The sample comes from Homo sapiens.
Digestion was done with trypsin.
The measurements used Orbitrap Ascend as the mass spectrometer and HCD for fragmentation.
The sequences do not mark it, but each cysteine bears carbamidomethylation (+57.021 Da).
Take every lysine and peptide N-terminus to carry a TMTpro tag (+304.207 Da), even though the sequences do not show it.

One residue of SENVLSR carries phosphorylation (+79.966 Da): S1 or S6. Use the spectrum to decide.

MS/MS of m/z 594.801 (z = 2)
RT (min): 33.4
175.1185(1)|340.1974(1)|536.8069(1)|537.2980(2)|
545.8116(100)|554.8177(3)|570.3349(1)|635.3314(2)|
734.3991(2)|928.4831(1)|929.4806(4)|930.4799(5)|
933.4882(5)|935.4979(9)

site: S6 | peptide: SENVLS[Phospho]R. b3 at 635.3314 and b4 at 734.3991: consistent with S6, not with S1.

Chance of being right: 99%
Assignments: 175.1185 y1 | 545.8116 prec-H3PO4++ | 570.3349 y5-H3PO4 | 635.3314 b3 | 734.3991 b4